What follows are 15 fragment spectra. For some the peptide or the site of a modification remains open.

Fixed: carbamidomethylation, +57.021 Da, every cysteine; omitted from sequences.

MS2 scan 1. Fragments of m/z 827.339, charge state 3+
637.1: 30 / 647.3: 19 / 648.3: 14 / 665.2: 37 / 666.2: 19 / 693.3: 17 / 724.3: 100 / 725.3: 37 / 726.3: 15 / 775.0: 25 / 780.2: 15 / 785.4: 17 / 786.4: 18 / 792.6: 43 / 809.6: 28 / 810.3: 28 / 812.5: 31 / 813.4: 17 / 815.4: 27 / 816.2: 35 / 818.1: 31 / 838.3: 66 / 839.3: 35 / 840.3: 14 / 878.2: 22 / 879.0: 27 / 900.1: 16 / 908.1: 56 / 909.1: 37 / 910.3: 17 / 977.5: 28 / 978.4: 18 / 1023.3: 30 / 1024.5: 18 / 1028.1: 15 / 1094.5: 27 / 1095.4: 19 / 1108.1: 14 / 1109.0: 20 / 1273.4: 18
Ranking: not identified

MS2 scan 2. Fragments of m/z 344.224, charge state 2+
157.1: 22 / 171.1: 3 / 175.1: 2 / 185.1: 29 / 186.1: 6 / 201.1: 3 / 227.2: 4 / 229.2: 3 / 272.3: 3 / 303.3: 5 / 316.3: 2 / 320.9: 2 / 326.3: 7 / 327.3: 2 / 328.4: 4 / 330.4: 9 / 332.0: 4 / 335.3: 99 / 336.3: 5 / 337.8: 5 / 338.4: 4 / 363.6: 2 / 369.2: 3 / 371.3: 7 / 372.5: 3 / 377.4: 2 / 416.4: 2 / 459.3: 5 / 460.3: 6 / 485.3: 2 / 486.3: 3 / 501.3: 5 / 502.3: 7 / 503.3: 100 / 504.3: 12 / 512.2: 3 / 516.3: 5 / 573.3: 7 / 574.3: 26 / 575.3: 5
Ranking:
1) LASLGVK 70%
2) anything else 30%
Peak annotations: a2 at 157.1, b2 at 185.1, y2-NH3 at 229.2, b3 at 272.3, y3 at 303.3, prec-H2O²⁺ at 335.3, y4 at 416.4, y5-NH3 at 486.3, y5 at 503.3, y5+i at 504.3, y6 at 574.3, y6+i at 575.3

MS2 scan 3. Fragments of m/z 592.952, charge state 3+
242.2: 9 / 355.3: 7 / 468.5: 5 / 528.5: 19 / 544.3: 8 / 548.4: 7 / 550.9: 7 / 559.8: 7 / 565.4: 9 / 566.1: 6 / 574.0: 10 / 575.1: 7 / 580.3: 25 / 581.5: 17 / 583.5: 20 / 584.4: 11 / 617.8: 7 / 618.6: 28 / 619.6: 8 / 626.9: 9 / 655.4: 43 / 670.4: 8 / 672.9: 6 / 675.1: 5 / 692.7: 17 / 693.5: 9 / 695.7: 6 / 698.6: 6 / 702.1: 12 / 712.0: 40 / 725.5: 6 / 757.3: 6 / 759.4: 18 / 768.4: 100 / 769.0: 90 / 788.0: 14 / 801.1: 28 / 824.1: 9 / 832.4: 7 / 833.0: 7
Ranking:
1) IQLLEEDMERSEER 85%
2) anything else 15%
Backbone bonds with an ion: 5 of 13
Peak annotations: b2 at 242.2, b3 at 355.3, b5-NH3 at 580.3, y10²⁺ at 655.4, b11²⁺ at 672.9, y11²⁺ at 712.0, y12-H2O²⁺ at 759.4, y12²⁺ at 768.4, y13²⁺ at 832.4

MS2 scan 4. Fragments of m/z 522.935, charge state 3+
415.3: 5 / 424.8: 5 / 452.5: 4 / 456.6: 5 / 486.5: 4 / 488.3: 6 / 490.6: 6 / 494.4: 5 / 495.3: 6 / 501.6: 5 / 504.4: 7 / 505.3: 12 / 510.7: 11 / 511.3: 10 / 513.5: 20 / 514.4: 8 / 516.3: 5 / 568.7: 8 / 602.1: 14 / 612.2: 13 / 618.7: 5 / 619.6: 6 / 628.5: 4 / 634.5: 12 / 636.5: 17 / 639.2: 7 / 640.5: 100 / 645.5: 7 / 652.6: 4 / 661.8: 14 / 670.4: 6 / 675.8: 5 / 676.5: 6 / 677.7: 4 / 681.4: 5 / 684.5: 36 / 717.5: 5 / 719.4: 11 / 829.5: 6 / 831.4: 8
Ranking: no confident match

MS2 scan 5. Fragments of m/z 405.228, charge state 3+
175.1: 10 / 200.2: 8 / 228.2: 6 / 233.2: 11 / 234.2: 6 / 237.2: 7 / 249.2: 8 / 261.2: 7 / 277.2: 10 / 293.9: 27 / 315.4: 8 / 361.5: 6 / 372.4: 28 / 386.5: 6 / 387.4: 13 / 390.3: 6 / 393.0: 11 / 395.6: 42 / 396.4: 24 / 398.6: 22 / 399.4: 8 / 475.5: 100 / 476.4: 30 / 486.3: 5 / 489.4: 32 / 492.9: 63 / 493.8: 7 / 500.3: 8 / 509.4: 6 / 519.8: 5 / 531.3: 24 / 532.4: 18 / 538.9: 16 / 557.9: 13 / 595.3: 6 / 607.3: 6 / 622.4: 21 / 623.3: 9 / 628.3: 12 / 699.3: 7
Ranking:
1) HVFEDAIVKR 55%
2) anything else 45%
Peak annotations: y1 at 175.1, b2 at 237.2, y5²⁺ at 293.9, prec-H2O³⁺ at 399.4, y8²⁺ at 489.4, y9²⁺ at 538.9, b5 at 628.3, b6 at 699.3

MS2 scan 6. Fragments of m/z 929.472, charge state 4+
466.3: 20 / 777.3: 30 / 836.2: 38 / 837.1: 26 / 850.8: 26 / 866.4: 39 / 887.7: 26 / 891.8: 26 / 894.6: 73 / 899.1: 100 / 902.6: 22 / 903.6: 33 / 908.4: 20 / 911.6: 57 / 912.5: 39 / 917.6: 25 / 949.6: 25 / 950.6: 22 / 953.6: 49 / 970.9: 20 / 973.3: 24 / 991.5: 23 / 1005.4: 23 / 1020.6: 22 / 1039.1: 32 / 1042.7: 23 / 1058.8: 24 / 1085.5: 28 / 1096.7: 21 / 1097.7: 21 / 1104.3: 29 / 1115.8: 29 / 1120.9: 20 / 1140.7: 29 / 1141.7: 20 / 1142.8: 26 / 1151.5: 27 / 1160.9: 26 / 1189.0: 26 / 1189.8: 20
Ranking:
1) VTVGSDPCTSIQVSPANITCIPPEAPEGLRHGKAR 25%
2) anything else 75%
Peak annotations: y8 at 894.6, b9 at 917.6, y19²⁺ at 1058.8, b22-H2O²⁺ at 1140.7, y21²⁺ at 1142.8

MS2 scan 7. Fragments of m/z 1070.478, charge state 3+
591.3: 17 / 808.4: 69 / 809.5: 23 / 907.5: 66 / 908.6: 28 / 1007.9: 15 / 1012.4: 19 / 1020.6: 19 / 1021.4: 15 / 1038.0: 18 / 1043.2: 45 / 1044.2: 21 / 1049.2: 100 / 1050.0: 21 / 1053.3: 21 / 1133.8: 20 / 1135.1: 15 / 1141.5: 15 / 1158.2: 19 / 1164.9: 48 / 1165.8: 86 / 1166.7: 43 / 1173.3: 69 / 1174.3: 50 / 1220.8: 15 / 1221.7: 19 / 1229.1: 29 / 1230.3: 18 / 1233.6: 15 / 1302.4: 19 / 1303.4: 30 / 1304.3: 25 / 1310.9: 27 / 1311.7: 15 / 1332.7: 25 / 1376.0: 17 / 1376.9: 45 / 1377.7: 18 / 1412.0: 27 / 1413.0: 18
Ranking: none found

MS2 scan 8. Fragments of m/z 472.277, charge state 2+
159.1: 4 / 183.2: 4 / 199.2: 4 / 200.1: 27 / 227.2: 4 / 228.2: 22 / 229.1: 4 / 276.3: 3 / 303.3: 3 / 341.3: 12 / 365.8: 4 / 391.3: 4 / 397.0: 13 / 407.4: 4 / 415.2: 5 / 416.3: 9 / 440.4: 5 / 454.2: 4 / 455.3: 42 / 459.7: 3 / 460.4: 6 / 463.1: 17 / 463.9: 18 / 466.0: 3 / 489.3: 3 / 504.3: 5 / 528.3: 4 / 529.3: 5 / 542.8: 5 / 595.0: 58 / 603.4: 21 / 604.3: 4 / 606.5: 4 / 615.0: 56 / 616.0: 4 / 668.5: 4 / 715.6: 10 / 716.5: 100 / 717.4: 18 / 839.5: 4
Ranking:
1) NIIVIDEK 95%
Backbone bonds with an ion: 5 of 7
Peak annotations: a2 at 200.1, b2 at 228.2, y2 at 276.3, b3 at 341.3, y3 at 391.3, b4 at 440.4, prec-H2O²⁺ at 463.1, y4 at 504.3, y5 at 603.4, y5+i at 604.3, b6 at 668.5, y6 at 716.5, y6+i at 717.4

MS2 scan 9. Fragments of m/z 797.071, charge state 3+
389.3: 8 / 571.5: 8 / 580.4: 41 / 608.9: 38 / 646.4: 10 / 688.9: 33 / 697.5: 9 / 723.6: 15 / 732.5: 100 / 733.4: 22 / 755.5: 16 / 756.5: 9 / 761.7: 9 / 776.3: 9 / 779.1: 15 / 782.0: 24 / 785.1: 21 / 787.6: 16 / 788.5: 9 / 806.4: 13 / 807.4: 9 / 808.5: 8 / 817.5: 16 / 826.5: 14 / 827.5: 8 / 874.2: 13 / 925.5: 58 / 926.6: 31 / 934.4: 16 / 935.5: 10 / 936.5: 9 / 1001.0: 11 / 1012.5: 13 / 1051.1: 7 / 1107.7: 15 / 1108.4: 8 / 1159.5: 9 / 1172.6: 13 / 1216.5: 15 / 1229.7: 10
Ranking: no reliable match

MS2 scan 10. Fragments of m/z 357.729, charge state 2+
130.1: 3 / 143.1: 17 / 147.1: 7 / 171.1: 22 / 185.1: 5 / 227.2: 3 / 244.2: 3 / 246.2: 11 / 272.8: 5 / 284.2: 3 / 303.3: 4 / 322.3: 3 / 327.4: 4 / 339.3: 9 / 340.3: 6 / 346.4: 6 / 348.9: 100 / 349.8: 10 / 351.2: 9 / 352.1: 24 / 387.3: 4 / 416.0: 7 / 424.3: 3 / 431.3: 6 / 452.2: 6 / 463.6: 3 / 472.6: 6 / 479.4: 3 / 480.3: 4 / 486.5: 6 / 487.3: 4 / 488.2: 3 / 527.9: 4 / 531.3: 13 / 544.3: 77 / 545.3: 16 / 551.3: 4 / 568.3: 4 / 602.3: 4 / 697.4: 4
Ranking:
1) AVIQGVK 95%
Backbone bonds with an ion: 6 of 6
Peak annotations: y1-NH3 at 130.1, a2 at 143.1, y1 at 147.1, b2 at 171.1, y2 at 246.2, y5²⁺ at 272.8, b3 at 284.2, y3 at 303.3, y6²⁺ at 322.3, prec-H2O²⁺ at 348.9, y4 at 431.3, b5-NH3 at 452.2, y5 at 544.3, y5+i at 545.3, b6-NH3 at 551.3, b6 at 568.3

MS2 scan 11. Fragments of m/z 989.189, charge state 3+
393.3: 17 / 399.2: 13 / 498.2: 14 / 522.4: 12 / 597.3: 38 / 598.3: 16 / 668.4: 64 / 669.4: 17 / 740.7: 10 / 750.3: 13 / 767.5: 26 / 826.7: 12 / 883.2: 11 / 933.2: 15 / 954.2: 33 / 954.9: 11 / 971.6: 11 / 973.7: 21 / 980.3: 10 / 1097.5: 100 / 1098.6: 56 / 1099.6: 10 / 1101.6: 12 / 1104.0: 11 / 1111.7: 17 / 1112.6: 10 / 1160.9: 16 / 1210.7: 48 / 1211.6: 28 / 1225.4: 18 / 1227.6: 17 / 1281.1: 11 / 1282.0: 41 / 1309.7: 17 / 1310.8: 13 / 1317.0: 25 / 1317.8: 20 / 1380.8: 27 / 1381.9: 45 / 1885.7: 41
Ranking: no peptide assigned

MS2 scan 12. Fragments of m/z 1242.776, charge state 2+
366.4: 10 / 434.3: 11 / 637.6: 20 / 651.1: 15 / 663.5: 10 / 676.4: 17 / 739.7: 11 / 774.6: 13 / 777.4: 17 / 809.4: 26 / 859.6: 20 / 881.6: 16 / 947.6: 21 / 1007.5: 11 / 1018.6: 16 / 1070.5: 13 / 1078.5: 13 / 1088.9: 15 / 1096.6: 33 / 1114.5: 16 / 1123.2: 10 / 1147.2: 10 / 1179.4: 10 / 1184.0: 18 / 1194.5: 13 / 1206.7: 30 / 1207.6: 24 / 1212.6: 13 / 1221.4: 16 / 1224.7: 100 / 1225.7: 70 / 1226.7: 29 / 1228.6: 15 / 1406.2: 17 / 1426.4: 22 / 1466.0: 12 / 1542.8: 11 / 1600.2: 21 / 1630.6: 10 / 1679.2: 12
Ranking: unassigned

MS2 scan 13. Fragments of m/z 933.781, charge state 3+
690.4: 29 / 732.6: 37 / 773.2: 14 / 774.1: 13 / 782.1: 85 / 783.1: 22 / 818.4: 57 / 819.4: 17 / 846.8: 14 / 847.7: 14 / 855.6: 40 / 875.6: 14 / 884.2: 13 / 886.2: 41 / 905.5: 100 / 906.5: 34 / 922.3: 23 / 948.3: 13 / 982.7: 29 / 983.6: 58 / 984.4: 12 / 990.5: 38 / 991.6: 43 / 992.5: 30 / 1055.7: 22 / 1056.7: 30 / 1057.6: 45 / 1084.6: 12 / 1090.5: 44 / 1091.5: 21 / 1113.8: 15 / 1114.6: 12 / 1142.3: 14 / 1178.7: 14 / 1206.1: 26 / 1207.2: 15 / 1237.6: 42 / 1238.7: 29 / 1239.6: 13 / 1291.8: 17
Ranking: no reliable match

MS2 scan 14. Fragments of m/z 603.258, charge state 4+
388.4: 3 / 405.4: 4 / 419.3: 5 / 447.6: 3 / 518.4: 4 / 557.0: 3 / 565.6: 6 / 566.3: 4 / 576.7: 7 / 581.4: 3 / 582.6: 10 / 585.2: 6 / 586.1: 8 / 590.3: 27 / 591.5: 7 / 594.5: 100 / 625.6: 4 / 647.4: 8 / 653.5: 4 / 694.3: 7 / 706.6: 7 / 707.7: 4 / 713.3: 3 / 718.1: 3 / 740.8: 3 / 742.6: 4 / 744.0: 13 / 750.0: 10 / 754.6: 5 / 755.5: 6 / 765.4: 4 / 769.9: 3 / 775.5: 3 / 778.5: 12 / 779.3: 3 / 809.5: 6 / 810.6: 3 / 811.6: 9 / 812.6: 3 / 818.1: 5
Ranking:
1) EGSGSHNWGSFKDDMQEEIEK 70%
2) anything else 30%
Peak annotations: y4 at 518.4, y5 at 647.4, b14-H2O²⁺ at 744.0, y12²⁺ at 750.0, y6 at 775.5, y13²⁺ at 778.5

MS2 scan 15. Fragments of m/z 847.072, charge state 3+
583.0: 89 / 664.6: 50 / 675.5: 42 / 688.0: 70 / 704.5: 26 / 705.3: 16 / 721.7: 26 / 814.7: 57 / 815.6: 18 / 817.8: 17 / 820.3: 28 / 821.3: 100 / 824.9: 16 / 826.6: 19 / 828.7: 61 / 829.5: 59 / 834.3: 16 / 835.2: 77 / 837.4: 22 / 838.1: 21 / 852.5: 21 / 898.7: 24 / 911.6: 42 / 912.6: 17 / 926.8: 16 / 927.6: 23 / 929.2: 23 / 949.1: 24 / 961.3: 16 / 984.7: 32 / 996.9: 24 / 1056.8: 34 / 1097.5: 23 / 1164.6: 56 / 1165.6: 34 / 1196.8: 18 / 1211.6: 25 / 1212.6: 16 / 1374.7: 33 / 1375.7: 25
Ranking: none found

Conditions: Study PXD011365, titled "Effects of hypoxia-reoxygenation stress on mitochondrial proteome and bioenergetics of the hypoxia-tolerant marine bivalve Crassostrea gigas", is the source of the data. The sample is from Magallana gigas. Digested with trypsin. Fragment m/z values are accurate only to about 0.5.